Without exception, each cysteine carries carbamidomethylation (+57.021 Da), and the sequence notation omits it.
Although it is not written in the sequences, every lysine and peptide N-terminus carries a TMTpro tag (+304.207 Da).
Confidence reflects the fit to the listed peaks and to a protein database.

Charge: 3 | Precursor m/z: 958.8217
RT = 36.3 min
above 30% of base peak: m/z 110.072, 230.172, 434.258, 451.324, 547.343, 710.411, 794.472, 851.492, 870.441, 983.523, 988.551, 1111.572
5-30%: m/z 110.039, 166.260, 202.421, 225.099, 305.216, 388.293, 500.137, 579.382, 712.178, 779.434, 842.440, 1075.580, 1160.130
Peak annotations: imm(H) 110.07, internal SH 225.10, intact tag 305.22, b1 434.26, y1 451.32, b2 547.34, y2 579.38, b3 710.41, y4 794.47, a4 842.44, y5 851.49, b4 870.44, b5 983.52, y6 988.55, y7 1075.58, b6 1111.57
Match: EIYCIQTNDNMLSHGNTQK
Chance of being right: 99%
Not ruled out: none found
Error: +4.7 ppm
Backbone bonds with an ion: 12 of 18
Source protein: Thrombospondin type-1 domain-containing protein 7A (Thsd7a, Q69ZU6)
Position in protein: 452-470
Measured neutral mass: 2873.443 Da
Residues whose order the peaks leave open: T7-L12, N16-T17

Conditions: The sample derives from Mus musculus. Sample conditions: material: medial prefrontal cortex. Protein digestion was performed with trypsin. Tandem mass spectra were obtained on Orbitrap Fusion Lumos.